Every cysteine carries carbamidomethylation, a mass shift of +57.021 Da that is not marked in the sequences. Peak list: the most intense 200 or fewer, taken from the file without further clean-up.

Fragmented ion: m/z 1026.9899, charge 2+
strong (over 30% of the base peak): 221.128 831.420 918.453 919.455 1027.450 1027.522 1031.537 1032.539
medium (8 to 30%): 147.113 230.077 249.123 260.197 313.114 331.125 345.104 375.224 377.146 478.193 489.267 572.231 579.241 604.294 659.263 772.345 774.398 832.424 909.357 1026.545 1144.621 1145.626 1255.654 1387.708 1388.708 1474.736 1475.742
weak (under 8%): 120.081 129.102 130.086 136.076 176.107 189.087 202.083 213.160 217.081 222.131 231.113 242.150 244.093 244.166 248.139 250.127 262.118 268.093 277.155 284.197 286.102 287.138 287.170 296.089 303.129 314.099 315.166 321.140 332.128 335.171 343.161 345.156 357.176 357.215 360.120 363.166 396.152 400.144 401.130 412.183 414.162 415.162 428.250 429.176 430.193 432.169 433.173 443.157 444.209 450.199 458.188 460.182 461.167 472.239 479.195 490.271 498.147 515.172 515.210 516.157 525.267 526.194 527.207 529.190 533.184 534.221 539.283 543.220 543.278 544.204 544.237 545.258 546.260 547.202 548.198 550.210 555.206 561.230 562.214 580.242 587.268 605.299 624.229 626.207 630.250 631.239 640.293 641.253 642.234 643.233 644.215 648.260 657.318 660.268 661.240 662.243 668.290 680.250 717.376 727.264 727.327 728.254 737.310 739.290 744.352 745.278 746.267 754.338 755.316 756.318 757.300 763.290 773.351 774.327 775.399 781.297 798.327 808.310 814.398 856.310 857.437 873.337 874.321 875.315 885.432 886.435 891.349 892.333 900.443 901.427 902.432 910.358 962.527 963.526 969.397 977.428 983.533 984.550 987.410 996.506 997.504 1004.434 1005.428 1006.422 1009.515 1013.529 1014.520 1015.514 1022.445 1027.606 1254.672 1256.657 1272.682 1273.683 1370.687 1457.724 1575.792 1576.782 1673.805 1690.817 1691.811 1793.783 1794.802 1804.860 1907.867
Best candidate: TFNDTSDQIISGGIDNDIK (firm, 99%)
Molecular formula: C86H137N23O35
Protein match: U5 small nuclear ribonucleoprotein 40 kDa protein (SNRNP40, Q96DI7)
Protein positions: 200-218
Protein's organism: Homo sapiens
Order not fixed by the main ion series: T1-F2
Ion assignments: 918.453: y9; 221.128: a2; 1031.537: y10; 831.420: y8; 919.455: y9+i; 1032.539: y10+i; 489.267: y4; 249.123: b2; 604.294: y5; 260.197: y2; 331.125: internal NDT; 1144.621: y11; 230.077: internal ND; 478.193: b4; 774.398: y7; 1474.736: y14; 832.424: y8+i; 1475.742: y14+i; 147.113: y1; 345.104: internal DND; 1145.626: y11+i; 1388.708: y13+i; 1387.708: y13; 579.241: b5; 375.224: y3; 377.146: internal FND; 1255.654: y12-NH3; 909.357: b8; 313.114: internal NDT-H2O; 458.188: internal IDND; 901.427: y9-NH3; 1272.682: y12; 262.118: internal FN; 1576.782: y15+i; 363.166: b3; 717.376: y6; 444.209: internal SDQI; 781.297: b7; 120.081: F immonium; 130.086: y1-NH3; 432.169: internal TSDQ; 1273.683: y12+i; 892.333: b8-NH3; 561.230: b5-H2O; 460.182: b4-H2O; 315.166: internal ISGG; 1256.657: y12-NH3+i; 891.349: b8-H2O; 343.161: internal IDN; 490.271: y4+i; 129.102: y1-H2O; 763.290: b7-H2O; 1575.792: y15; 775.399: y7+i; 357.176: internal DQI; 217.081: internal DT; 605.299: y5+i; 587.268: y5-NH3; 1013.529: y10-H2O; 222.131: a2+i; 244.093: internal DQ; 900.443: y9-H2O; 1691.811: y16+i; 202.083: internal SGG; 1022.445: b9; 1804.860: y17; 461.167: b4-NH3; 1457.724: y14-NH3; 910.358: b8+i; 472.239: y4-NH3; 1254.672: y12-H2O; 1690.817: y16; 562.214: b5-NH3; 250.127: b2+i; 648.260: b6-H2O; 1793.783: b17; 345.156: b3-H2O; 479.195: b4+i; 1004.434: b9-H2O; 231.113: b2-H2O; 814.398: y8-NH3; 332.128: internal NDT+i; 450.199: a4; 580.242: b5+i; 902.432: y9-NH3+i; 335.171: a3; 357.215: y3-H2O; 189.087: internal TS; 242.150: internal QI; 1370.687: y13-NH3

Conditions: Material from Homo sapiens was analysed. Fragmentation | HCD.